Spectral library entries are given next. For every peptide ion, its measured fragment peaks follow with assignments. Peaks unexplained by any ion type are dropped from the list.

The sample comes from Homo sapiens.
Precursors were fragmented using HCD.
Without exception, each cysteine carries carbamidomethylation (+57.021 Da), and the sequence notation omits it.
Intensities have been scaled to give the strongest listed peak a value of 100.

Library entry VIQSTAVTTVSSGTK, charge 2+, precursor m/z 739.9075
- {147.113, 3} y1
- {185.165, 76} a2
- {198.087, 9} int QS-H2O
- {213.159, 42} b2
- {216.098, 12} int QS
- {242.150, 14} int IQ
- {305.181, 4} y3
- {341.218, 33} b3
- {359.192, 5} int STAV
- {392.212, 12} y4
- {410.241, 7} b4-H2O
- {428.251, 7} b4
- {479.246, 30} y5
- {511.286, 8} b5-H2O
- {517.280, 3} y11-H2O^2
- {578.316, 18} y6
- {582.326, 10} b6-H2O
- {600.335, 7} b6
- {624.826, 51} y13-H2O^2
- {633.827, 3} y13^2
- {679.363, 28} y7
- {762.401, 2} y8-H2O
- {780.408, 100} y8
- {861.463, 3} y9-H2O
- {879.477, 74} y9
- {950.515, 73} y10
- {1051.564, 49} y11
- {1120.588, 8} y12-H2O
- {1138.594, 83} y12
- {1248.635, 7} y13-H2O
- {1249.630, 22} y13-NH3
- {1266.651, 37} y13
How sure: 0.99

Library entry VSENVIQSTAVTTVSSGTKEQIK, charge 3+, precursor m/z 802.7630
- {147.113, 6} y1
- {159.113, 11} a2
- {169.097, 13} b2-H2O
- {186.123, 9} int NV-CO
- {187.108, 18} b2
- {199.071, 6} int SE-H2O
- {214.118, 12} int NV
- {216.098, 5} int QS
- {217.082, 8} int SE
- {226.082, 6} int EN-H2O
- {242.149, 11} int IQ
- {244.092, 14} int EN
- {260.197, 5} y2
- {298.139, 17} b3-H2O
- {325.150, 8} int ENV-H2O
- {327.202, 6} int NVI
- {331.124, 23} int SEN
- {343.161, 14} int ENV
- {359.192, 6} int TKE
- {402.197, 16} a4
- {413.165, 10} b4-NH3
- {430.192, 57} b4
- {487.250, 6} int TKEQ
- {501.266, 23} a5
- {511.248, 8} b5-H2O
- {512.235, 19} b5-NH3
- {517.298, 7} y4
- {529.261, 37} b5
- {624.335, 6} b6-H2O
- {625.323, 7} b6-NH3
- {639.847, 9} y12^2
- {642.345, 11} b6
- {689.381, 6} y13^2
- {724.899, 8} y14^2
- {775.423, 14} y15^2
- {818.940, 50} y16^2
- {873.968, 13} y17-H2O^2
- {874.460, 33} y17-NH3^2
- {882.969, 65} y17^2
- {890.493, 14} y8
- {930.502, 8} y18-H2O^2
- {939.512, 100} y18^2
- {977.525, 48} y9
- {989.046, 15} y19^2
- {1046.069, 14} y20^2
- {1046.568, 21} y20^2 isotope
- {1076.593, 18} y10
- {1110.592, 7} y21^2
- {1154.104, 9} y22^2
- {1177.641, 21} y11
- {1278.688, 42} y12
- {1377.756, 17} y13
- {1448.792, 8} y14
- {1636.879, 8} y16
How sure: 0.99

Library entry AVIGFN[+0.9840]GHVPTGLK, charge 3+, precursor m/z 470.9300
- {110.072, 7} immonium H
- {120.081, 39} immonium F
- {129.103, 16} y1-H2O
- {130.087, 12} y1-NH3
- {143.119, 100} a2
- {147.113, 17} y1
- {171.113, 41} b2
- {177.103, 21} int GF-CO
- {185.166, 15} int VI-CO
- {195.089, 7} int GH
- {205.098, 4} int GF
- {213.161, 5} int VI
- {237.136, 3} int HV
- {256.130, 4} int PTG
- {260.198, 3} y2
- {294.156, 4} int GHV
- {310.116, 10} int N[+0.9840]GH
- {317.220, 8} y3
- {341.220, 9} b4
- {369.215, 10} int PTGL
- {376.228, 7} y7^2
- {404.739, 11} y8^2
- {409.185, 12} int N[+0.9840]GHV
- {418.268, 5} y4
- {453.245, 4} y9-H2O^2
- {457.184, 3} int FN[+0.9840]GH
- {462.253, 25} y9^2
- {497.311, 12} y5-H2O
- {515.321, 97} y5
- {526.782, 3} y10-H2O^2
- {535.787, 9} y10^2
- {555.293, 5} y11-H2O^2
- {564.298, 16} y11^2
- {614.388, 23} y6
- {620.842, 6} y12^2
- {751.449, 7} y7
- {808.473, 9} y8
- {923.497, 25} y9
- {1127.587, 3} y11
How sure: 0.99